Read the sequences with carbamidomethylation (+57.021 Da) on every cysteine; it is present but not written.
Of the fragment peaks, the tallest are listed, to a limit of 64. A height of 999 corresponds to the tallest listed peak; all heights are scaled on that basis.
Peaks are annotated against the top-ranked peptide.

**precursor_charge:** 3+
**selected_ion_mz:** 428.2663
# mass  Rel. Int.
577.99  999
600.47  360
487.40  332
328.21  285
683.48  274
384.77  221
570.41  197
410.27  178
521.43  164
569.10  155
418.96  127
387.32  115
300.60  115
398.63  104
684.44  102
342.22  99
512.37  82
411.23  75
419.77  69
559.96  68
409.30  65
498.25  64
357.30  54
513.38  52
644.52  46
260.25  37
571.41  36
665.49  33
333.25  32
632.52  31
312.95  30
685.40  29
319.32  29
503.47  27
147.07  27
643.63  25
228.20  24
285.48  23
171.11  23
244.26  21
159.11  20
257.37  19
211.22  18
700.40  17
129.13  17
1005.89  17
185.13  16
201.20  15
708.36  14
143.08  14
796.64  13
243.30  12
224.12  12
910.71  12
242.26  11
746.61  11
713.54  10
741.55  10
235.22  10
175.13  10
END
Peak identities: {"147.07": "y1", "260.25": "y2", "487.40": "y4", "244.26": "y4²⁺", "600.47": "y5", "713.54": "y6", "357.30": "y6²⁺", "521.43": "y9²⁺", "577.99": "y10²⁺", "570.41": "b6", "683.48": "b7", "398.63": "b8²⁺", "665.49": "b7-H2O", "333.25": "b7-H2O²⁺", "503.47": "b10-H2O²⁺", "559.96": "b11-H2O²⁺", "342.22": "b7²⁺ or y9-H2O³⁺", "512.37": "b10²⁺ or y9-H2O²⁺", "569.10": "b11²⁺ or y10-H2O²⁺", "571.41": "b6 13C", "684.44": "b7 13C"}
Hits:
1) GAIRDGLINLIK | 50%
2) GAIRDGLINIIK | 50%

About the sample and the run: Sample from Staphylococcus aureus subsp. aureus str. Newman. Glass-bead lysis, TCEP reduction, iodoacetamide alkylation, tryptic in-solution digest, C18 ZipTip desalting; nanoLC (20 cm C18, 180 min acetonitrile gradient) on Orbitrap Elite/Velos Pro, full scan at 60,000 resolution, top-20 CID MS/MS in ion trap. Conditions of this sample: strain: Newman; material: cells; medium: chemically defined medium without methionine; treatment: methionine addition after methionine deprivation; dose: 10 mM methionine. The proteins underwent trypsin digestion. Fragment tolerance: 0.5 m/z.